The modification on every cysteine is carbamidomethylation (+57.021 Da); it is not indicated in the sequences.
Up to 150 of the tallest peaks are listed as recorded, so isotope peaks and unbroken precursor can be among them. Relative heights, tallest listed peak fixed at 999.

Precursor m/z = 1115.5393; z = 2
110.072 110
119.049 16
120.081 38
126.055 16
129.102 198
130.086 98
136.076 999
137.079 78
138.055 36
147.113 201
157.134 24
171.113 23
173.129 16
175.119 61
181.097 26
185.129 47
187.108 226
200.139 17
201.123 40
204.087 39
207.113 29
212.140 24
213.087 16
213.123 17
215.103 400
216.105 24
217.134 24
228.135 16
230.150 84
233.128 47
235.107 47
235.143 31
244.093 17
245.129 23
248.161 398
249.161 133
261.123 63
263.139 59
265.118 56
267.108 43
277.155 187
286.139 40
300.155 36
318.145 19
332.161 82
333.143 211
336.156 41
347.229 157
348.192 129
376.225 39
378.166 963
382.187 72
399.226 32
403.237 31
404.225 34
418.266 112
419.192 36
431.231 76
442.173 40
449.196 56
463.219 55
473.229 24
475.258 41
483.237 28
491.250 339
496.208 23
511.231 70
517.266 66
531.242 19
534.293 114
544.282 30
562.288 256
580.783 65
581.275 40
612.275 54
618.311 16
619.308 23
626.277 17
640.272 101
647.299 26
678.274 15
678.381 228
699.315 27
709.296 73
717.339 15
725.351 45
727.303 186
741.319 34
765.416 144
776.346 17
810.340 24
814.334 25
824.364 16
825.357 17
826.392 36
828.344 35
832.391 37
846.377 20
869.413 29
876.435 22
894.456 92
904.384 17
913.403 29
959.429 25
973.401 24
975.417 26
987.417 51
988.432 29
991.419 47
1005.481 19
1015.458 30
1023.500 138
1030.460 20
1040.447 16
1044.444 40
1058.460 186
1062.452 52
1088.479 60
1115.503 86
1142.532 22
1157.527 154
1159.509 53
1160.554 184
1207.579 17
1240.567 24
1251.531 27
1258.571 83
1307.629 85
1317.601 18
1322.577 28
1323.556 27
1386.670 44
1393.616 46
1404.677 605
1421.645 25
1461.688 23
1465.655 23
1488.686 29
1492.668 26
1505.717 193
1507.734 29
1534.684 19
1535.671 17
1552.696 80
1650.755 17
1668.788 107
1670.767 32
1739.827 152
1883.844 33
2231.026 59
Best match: DVYLAYTPFHEESPYAVTK - very strong, 99%
Elemental formula: C105H148N22O32; Calculated mass: 2229.0630 Da; Precursor error: +0.5 ppm; Explained intensity: 74%; Bond coverage: 16 of 18; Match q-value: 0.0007; Order taken from the database: D1-V2, P14-Y15
Peaks accounted for: 147.113 is y1+; 248.161 is y2+; 347.229 is y3+; 418.266 is y4+; 678.381 is y6+; 765.416 is y7+; 894.456 is y8+; 1023.500 is y9+; 1160.554 is y10+; 580.783 is y10++; 1307.629 is y11+; 1404.677 is y12+; 1505.717 is y13+; 1668.788 is y14+; 1739.827 is y15+; 215.103 is b2+; 378.166 is b3+; 491.250 is b4+; 562.288 is b5+; 725.351 is b6+; 826.392 is b7+; 1207.579 is b10+; 1465.655 is b12+; 1552.696 is b13+; 1883.844 is b16+; 129.102 is y1-H2O+; 130.086 is y1-NH3+; 230.150 is y2-H2O+; 1005.481 is y9-H2O+; 1386.670 is y12-H2O+; 544.282 is b5-H2O+; 1534.684 is b13-H2O+; 187.108 is a2+; 534.293 is a5+; 157.134 is internal LA-CO; 171.113 is internal AV; 173.129 is internal VT-CO; 185.129 is internal LA; 201.123 is internal VT; 207.113 is internal AY-CO; 217.134 is internal PF-CO; 233.128 is internal PY-CO; 235.107 is internal AY; 235.143 is internal VY-CO; 245.129 is internal PF; 249.161 is internal YL-CO; 261.123 is internal PY; 263.139 is internal VY; 265.118 is internal YT; 267.108 is internal HE; 277.155 is internal YL; 318.145 is internal AYT-H2O; 332.161 is internal PYA; 336.156 is internal AYT; 348.192 is internal YLA; 376.225 is internal VYL; 382.187 is internal PFH; 419.192 is internal SPYA; 431.231 is internal PYAV; 483.237 is internal TPFH; 511.231 is internal PFHE; 640.272 is internal PFHEE; 727.303 is internal PFHEES; 110.072 is immonium H; 120.081 is immonium F; 136.076 is immonium Y; 137.079 is immonium Y iso1; 216.105 is b2+ iso1

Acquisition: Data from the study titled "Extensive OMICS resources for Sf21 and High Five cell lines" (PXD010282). The study covers Spodoptera frugiperda and Trichoplusia ni. The protein sample was treated with trypsin for digestion. These are deconvoluted peaks, so an ion of higher charge, the precursor included, can appear at its 1+ m/z.